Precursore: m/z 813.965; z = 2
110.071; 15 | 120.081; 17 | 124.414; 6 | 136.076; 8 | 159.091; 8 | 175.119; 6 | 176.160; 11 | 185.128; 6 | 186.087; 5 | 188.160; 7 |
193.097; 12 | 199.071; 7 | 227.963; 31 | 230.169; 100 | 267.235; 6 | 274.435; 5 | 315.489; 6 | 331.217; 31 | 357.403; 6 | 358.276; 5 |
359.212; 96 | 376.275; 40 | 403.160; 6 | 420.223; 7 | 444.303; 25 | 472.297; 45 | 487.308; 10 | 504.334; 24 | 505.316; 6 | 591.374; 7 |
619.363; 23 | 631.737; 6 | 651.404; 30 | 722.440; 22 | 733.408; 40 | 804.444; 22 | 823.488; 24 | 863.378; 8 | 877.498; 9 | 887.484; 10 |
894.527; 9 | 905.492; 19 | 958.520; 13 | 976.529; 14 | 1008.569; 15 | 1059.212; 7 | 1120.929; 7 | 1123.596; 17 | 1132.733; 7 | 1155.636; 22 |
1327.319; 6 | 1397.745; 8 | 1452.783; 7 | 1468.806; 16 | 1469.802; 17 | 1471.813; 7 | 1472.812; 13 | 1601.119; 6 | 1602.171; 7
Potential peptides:
1) (+229.16)-EIFNATAFQK(+229.16): 99%
Modifications: a TMT 6/10/11-plex tag on the N-terminus and a TMT 6/10/11-plex tag on K10 | Formula: C70[13C]8H121N15[15N]2O20 | Intensity explained: 71% | Precursor neutral mass: 1625.915 Da | Residues whose order the peaks leave open: none
Peak identities: y1 (376.28), y2 (504.33), y3 (651.40), y4 (722.44), y5 (823.49), y6 (894.53), y7 (1008.57), y8 (1155.64), b1 (359.21), b2 (472.30), b3 (619.36), b4 (733.41), b5 (804.44), b6 (905.49), b7 (976.53), b8 (1123.60), y2-17 (487.31), y6-17 (877.50), b6-18 (887.48), b7-18 (958.52), a1 (331.22), a2 (444.30), a3 (591.37), int. NA (186.09), imm(F) (120.08), intact tag (230.17)

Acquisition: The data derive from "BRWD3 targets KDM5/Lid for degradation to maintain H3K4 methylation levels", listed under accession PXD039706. Species sampled: Drosophila melanogaster. The sample: material: embryos; time: 18-24 h after egg laying; extract: anti-HA immunoprecipitation; mixed conditions: BRWD3-HA IP and Oregon-R control IP, 3 replicates each. The enzyme used for digestion was trypsin. Mass spectrometer Orbitrap Fusion, fragmentation HCD.